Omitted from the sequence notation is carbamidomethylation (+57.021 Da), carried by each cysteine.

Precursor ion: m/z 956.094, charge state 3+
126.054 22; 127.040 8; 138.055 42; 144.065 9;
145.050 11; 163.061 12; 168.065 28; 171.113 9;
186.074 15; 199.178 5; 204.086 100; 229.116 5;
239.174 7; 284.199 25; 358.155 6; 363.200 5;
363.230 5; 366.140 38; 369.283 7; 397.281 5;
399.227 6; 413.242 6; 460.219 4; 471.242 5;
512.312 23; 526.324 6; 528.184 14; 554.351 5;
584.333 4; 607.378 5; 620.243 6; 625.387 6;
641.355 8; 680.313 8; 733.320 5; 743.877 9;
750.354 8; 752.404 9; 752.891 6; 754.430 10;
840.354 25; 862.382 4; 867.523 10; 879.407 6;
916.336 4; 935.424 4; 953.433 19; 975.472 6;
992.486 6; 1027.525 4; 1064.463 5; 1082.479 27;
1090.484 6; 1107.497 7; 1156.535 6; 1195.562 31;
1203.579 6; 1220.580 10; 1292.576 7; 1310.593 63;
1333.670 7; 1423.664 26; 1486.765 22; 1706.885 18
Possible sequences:
1) VALIDLELCNSTR carrying about 1362 Da of N-glycan of unsettled composition (prob. 90%)
What each peak is:
126.054 22 (?); 127.040 8 (?); 138.055 42 (ox HexNAc fragment); 144.065 9 (ox HexNAc fragment);
145.050 11 (?); 163.061 12 (?); 168.065 28 (ox HexNAc-2H2O); 171.113 9 (b2);
186.074 15 (ox HexNAc-H2O); 199.178 5 (?); 204.086 100 (ox HexNAc); 229.116 5 (int. ID);
239.174 7 (?); 284.199 25 (b3); 358.155 6 (?); 363.200 5 (y3);
363.230 5 (?); 366.140 38 (ox HexHexNAc); 369.283 7 (a4); 397.281 5 (b4);
399.227 6 (?); 413.242 6 (int. ALID); 460.219 4 (y4-NH3); 471.242 5 (int. IDLE);
512.312 23 (b5); 526.324 6 (?); 528.184 14 (ox Hex2HexNAc); 554.351 5 (?);
584.333 4 (?); 607.378 5 (b6-H2O); 620.243 6 (y5-NH3); 625.387 6 (b6);
641.355 8 (?); 680.313 8 (?); 733.320 5 (y6-NH3); 743.877 9 (?);
750.354 8 (y6); 752.404 9 (Y0++); 752.891 6 (?); 754.430 10 (b7);
840.354 25 (?); 862.382 4 (y7-NH3); 867.523 10 (b8); 879.407 6 (y7);
916.336 4 (?); 935.424 4 (?); 953.433 19 (?); 975.472 6 (y8-NH3);
992.486 6 (y8); 1027.525 4 (?); 1064.463 5 (?); 1082.479 27 (?);
1090.484 6 (y9-NH3); 1107.497 7 (y9); 1156.535 6 (?); 1195.562 31 (?);
1203.579 6 (y10-NH3); 1220.580 10 (y10); 1292.576 7 (?); 1310.593 63 (?);
1333.670 7 (y11); 1423.664 26 (?); 1486.765 22 (?); 1706.885 18 (Y1)

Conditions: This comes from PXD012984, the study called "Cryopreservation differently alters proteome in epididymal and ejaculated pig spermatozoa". This sample is of Sus scrofa domesticus origin. Recorded for this sample: material: spermatozoa. Protease used: trypsin. The peptides were measured on TripleTOF 5600.